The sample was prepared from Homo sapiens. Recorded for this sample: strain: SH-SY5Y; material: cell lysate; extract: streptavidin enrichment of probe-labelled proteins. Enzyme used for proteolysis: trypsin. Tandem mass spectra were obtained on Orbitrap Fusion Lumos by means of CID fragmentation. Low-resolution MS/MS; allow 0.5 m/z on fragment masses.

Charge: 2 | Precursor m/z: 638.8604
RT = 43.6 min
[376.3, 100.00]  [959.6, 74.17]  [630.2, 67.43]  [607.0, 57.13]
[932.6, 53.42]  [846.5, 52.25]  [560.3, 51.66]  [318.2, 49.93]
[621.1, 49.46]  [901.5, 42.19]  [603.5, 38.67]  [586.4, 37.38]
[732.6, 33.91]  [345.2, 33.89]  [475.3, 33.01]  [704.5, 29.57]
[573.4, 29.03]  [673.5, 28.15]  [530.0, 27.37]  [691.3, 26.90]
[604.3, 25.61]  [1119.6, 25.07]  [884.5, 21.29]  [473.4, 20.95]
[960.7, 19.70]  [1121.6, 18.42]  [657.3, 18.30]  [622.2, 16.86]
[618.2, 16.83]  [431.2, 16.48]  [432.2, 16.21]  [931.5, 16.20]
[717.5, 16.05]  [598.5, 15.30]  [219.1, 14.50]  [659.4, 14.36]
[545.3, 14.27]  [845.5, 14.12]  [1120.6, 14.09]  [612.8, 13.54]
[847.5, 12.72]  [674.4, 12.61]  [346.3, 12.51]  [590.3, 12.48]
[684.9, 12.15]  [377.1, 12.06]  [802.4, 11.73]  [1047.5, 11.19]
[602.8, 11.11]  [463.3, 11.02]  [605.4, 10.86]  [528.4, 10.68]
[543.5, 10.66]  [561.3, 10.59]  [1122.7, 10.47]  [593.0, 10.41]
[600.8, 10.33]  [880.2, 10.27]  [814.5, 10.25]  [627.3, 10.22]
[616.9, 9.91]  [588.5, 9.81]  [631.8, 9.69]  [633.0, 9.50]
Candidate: M[+15.9949]AVLNEQVK[+229.1629]
Conf.: 0.99
Alternative assignments: none
Share of listed intensity explained: 46%; Bond coverage: 7 of 8; Residues the ladder does not order: M1-A2
Peak identities:
376.3 → y1+
475.3 → y2+
603.5 → y3+
732.6 → y4+
846.5 → y5+
959.6 → y6+
530.0 → y7++
219.1 → b2+
318.2 → b3+
431.2 → b4+
545.3 → b5+
802.4 → b7+
901.5 → b8+
586.4 → y3-NH3+
528.4 → b5-NH3+
657.3 → b6-NH3+
884.5 → b8-NH3+
630.2 → precursor-H2O++
377.1 → y1+ isotope
847.5 → y5+ isotope
960.7 → y6+ isotope